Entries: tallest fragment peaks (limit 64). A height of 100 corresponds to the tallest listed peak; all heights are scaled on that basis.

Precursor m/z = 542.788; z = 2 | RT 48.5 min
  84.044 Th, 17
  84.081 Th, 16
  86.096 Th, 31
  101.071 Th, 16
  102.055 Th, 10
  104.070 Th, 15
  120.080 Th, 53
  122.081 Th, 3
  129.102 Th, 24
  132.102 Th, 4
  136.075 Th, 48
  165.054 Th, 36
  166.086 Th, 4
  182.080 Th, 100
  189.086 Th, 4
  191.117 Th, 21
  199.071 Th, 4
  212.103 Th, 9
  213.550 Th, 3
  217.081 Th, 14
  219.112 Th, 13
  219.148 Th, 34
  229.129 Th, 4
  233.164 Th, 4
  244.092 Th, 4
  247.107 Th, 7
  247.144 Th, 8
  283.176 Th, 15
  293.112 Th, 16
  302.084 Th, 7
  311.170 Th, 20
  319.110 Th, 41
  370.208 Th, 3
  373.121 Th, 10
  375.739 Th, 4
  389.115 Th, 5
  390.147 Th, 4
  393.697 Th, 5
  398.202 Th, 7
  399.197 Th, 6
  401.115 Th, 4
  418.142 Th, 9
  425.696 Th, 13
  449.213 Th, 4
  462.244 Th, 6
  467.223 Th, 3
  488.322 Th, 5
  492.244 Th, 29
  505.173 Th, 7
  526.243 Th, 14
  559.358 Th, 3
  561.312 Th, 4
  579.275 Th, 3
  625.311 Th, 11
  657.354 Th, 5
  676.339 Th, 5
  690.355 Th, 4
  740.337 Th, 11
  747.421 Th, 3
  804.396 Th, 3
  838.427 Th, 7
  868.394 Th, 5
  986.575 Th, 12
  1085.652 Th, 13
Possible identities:
1. FVKLAQSEY - high, 95%
Modifications: none; Formula: C51H77N11O15; Share of listed intensity explained: 44%; Bonds covered: 4 of 8; Species: Homo sapiens; Precursor neutral mass: 1083.561 Da
Ions assigned: 182.080 y1, 838.427 y7, 247.144 b2, 488.322 b4, 559.358 b5, 293.112 y2-18, 219.148 a2, 84.044 imm. E-18, 84.081 imm. K-17, 86.096 imm. L/I, 101.071 imm. Q, 102.055 imm. E, 120.080 imm. F, 136.075 imm. Y

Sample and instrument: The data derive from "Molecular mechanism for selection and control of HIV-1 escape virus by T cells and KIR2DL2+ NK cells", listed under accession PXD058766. Species listed for the study: Homo sapiens and Human immunodeficiency virus 1. The sample: strain: CD4.221-C*12:02; material: B lymphoblastoid cells; treatment: HIV-1 NL4-3 infection; genotype: virus wild type; time: 3 days post infection; extract: HLA class I peptides (W6/32 immunoprecipitation); fraction: even fraction pool. Data were acquired on peptides that had not been treated with a protease. Run on Q Exactive HF.